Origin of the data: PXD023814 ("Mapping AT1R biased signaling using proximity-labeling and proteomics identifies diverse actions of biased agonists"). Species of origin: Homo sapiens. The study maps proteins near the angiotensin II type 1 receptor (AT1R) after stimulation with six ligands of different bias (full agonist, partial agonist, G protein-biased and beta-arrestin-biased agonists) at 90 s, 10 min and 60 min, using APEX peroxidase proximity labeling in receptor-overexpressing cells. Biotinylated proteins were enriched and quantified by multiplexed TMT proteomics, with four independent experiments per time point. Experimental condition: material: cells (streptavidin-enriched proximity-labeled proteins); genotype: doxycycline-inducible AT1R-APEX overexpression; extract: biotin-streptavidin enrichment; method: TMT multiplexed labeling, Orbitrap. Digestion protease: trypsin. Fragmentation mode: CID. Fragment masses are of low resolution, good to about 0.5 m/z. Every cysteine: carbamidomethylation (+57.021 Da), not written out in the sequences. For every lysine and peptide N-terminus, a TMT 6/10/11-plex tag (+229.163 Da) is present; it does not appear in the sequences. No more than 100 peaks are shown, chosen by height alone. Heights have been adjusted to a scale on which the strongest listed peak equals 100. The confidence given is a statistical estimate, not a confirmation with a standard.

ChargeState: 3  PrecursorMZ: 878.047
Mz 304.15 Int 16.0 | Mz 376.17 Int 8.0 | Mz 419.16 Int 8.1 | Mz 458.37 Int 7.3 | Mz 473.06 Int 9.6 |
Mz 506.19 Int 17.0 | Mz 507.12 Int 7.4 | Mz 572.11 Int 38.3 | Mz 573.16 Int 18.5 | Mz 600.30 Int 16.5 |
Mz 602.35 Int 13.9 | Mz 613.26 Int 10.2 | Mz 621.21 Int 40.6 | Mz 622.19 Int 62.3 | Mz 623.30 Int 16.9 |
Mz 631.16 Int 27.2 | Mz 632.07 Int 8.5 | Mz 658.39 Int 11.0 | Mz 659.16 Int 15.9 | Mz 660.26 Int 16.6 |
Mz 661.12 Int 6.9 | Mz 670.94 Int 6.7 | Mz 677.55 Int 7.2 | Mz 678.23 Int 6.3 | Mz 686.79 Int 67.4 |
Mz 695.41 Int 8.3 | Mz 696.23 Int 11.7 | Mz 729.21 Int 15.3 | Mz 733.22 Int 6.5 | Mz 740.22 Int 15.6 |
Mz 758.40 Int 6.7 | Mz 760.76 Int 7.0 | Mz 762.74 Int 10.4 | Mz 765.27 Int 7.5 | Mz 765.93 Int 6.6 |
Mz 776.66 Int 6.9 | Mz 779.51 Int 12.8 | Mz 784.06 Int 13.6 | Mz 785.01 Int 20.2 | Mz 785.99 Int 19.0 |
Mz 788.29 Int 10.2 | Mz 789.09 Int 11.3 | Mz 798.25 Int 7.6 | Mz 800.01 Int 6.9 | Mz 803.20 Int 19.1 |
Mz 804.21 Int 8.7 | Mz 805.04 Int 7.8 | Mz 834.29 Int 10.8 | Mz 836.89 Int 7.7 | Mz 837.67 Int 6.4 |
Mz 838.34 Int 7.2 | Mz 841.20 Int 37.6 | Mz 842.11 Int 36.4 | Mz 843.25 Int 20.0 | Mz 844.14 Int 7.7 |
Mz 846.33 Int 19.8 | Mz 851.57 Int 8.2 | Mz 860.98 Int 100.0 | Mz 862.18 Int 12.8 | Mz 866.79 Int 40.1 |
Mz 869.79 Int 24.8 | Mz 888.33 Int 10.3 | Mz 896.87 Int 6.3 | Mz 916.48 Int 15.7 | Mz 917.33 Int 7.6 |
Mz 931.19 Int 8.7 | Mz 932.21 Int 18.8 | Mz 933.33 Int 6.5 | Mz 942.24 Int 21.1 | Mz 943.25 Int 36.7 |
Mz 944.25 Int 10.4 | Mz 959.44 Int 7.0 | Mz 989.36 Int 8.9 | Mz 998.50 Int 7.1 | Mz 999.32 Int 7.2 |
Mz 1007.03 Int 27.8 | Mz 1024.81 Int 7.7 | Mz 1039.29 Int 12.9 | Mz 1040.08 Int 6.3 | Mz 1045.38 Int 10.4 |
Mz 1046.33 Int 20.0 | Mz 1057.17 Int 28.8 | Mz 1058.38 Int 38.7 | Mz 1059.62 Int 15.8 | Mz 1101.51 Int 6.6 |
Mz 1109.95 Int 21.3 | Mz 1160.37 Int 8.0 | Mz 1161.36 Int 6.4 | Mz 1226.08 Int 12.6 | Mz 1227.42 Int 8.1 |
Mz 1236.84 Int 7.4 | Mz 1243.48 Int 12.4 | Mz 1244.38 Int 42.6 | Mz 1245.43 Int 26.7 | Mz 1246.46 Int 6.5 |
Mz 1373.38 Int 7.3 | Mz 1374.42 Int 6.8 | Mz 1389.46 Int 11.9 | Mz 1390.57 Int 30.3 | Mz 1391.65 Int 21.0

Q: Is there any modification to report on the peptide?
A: Negative.

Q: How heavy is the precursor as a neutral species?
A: 2631.119 Da, i.e. (m/z − 1.00728) × 3.

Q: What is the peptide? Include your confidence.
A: DQVSGSGANNTEWDTGYDSDER (0.99)

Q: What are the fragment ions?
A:
y2 +ER 304.15
y3 +D 419.16
y4 +S 506.19
y5 +D 621.21
y6 +Y 784.06
y7 +G 841.20
y8 +T 942.24
y9 +D 1057.17
y10 +W 1243.48
y11++ +E 686.79
y14++ +NNT 851.57
b2 +DQ 473.06
b3 +V 572.11
b4 +S 659.16
b6 +GS 803.20
b8 +GA 931.19
b9 +N 1045.38
b12 +NTE 1389.46
b12++ 695.41
b13++ +W 788.29
y9-H2O 1039.29
b14-H2O++ 836.89
y10++ or b11-H2O++ 622.19
b11++ or a4 631.16
y4 13C 507.12
b3 13C 573.16
b6 13C 804.21

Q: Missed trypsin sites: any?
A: No site was missed.

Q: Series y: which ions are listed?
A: y2, y3, y4, y5, y6, y7, y8, y9, y10, y11 and y14.

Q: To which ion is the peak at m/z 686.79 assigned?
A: m/z 686.79 is identified as y11++, representing the last 11 residues (EWDTGYDSDER), charge 2+.

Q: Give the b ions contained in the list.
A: b2, b3, b4, b6, b8, b9, b12 and b13.